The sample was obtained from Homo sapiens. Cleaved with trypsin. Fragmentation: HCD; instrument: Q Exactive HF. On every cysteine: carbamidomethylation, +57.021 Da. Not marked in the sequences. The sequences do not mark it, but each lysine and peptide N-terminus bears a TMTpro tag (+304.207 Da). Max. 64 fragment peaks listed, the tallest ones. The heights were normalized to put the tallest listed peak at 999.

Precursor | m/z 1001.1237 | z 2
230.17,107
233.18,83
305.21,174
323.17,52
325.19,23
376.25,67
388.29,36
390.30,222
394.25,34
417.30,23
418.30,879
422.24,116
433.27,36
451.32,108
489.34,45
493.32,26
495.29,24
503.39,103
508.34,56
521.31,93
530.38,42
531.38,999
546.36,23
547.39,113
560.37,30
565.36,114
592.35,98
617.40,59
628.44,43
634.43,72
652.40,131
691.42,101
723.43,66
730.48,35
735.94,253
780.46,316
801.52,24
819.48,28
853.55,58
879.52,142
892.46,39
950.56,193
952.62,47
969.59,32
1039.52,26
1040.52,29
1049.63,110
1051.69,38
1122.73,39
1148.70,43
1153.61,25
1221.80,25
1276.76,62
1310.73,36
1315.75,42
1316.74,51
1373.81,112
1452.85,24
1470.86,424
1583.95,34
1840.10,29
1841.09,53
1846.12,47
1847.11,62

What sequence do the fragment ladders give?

With m/z 1001.1237 and charge 2+, the precursor has a neutral mass of 2000.233 Da.

Reading from the C-terminal end, the y series starts at water plus a proton (19.018):
y1 451.32: +432.30 = K(+304.21)
y2 508.34: +57.02 = G
y3 565.36: +57.02 = G
y4 652.40: +87.04 = S
y5 723.43: +71.03 = A
y6 780.46: +57.03 = G
y7 879.52: +99.06 = V
y8 950.56: +71.04 = A
y9 1049.63: +99.07 = V
y10 1148.70: +99.07 = V
y? 1276.76: +128.06 = a gap that fits Q, or A + G (order open)
y? 1373.81: +97.05 = P
y? 1470.86: +97.05 = P
y? 1583.95: +113.09 = L/I
From the last y ion to the whole peptide (MH+): 417.29 = L/I with the terminal +304.21

b series | from N-terminus | start H+ (1.007):
b1 418.30: +417.29 = L/I with the terminal +304.21
b2 531.38: +113.08 = L/I
b3 628.44: +97.06 = P
b? 853.55: +225.11 = a gap that fits P + Q (order open)
b? 952.62: +99.07 = V
b? 1051.69: +99.07 = V
b? 1122.73: +71.04 = A
b? 1221.80: +99.07 = V

Putting the steps together: LLPP(128.06 Da)VVAVGASGGK. This is not a full sequence. Read L as L or I.

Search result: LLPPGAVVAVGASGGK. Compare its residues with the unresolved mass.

128.06: GA, 128.059 by calculation
Peptide mass: 2000.228 Da (calculated).

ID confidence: firm, 99%
Peaks accounted for:
451.32 → y1
508.34 → y2
565.36 → y3
652.40 → y4
723.43 → y5
780.46 → y6
879.52 → y7
950.56 → y8
1049.63 → y9
1148.70 → y10
1276.76 → y12
1373.81 → y13
1470.86 → y14
735.94 → y14^2
1583.95 → y15
418.30 → b1
531.38 → b2
628.44 → b3
853.55 → b6
952.62 → b7
1051.69 → b8
1122.73 → b9
1221.80 → b10
1452.85 → y14-18
390.30 → a1
503.39 → a2
323.17 → internal PPGA
325.19 → internal PGAV
422.24 → internal PPGAV
495.29 → internal PGAVVA
521.31 → internal PPGAVV
305.21 → whole tag